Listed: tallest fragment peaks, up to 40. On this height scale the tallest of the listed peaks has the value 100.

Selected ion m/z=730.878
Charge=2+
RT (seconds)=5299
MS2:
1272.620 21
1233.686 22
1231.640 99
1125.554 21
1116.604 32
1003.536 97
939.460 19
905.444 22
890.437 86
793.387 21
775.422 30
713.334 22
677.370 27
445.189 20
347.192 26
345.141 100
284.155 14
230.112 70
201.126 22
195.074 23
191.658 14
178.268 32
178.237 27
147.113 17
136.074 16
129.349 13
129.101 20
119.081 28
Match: TQDLLDESLVEAK [secure, 99%]
Calculated monoisotopic mass: 1459.7406 Da; Precursor neutral mass: 1459.741 Da; Order not shown by the fragments: T1-Q2, E7-V10, E11-A12
Assignments: 129.10 (y(1)-H2O), 147.11 (y(1)), 201.13 (y(2)-NH3), 230.11 (b(2)), 345.14 (b(3)), 347.19 (y(3)), 445.19 (int LDES), 775.42 (y(7)), 890.44 (y(8)), 1003.54 (y(9)), 1116.60 (y(10)), 1231.64 (y(11))

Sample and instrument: Sample details: organism: Saccharomyces cerevisiae. Protease: trypsin. Peptide fragmentation: HCD.